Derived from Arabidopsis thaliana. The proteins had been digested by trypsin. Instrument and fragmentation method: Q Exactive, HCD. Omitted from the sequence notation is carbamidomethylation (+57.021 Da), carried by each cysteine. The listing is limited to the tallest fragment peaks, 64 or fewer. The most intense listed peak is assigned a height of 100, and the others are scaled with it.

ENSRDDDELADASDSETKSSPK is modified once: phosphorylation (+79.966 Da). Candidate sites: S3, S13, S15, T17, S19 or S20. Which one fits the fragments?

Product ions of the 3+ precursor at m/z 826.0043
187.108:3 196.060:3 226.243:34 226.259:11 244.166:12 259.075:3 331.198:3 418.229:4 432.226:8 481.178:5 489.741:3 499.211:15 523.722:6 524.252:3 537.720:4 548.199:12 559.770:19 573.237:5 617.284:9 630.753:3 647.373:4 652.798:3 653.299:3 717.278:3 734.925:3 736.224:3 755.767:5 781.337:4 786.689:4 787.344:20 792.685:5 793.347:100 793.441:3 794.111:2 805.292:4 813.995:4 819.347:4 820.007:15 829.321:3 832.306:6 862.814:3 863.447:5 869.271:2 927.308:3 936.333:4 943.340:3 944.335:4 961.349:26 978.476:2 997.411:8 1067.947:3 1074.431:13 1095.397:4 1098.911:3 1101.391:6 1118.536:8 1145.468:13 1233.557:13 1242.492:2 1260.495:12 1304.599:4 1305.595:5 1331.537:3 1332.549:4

The residue carrying it is S13: ENSRDDDELADAS[+79.9663]DSETKSSPK. The modification must be on S13, not on S15, to fit y8++ at 432.226, y9++ at 489.741 and y8 at 863.447. For y8++ at 432.226, y6 at 647.373 and y8 at 863.447, S13 gives a match and placement on T17 gives none. There is a fit between y4 at 418.229, y8++ at 432.226 and y8 at 863.447 and S13, and none between y4 at 418.229, y8++ at 432.226 and y8 at 863.447 and S19.

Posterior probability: 0.99
Annotation: {"244.17": "y2", "331.20": "y3", "418.23": "y4", "647.37": "y6", "863.45": "y8", "432.23": "y8++", "978.48": "y9", "489.74": "y9++", "717.28": "b6", "832.31": "b7", "961.35": "b8", "481.18": "b8++", "1074.43": "b9", "537.72": "b9++", "1145.47": "b10", "573.24": "b10++", "1260.50": "b11", "630.75": "b11++", "1331.54": "b12", "524.25": "y10-H3PO4++", "1118.54": "y11-H3PO4", "559.77": "y11-H3PO4++", "1233.56": "y12-H3PO4", "617.28": "y12-H3PO4++", "1304.60": "y13-H3PO4", "652.80": "y13-H3PO4++", "943.34": "b8-H2O", "1242.49": "b11-H2O", "793.35": "p-H3PO4+++", "820.01": "p-H2O+++", "653.30": "y13-H3PO4++ 13C", "1305.60": "y13-H3PO4 13C", "1332.55": "b12 13C"}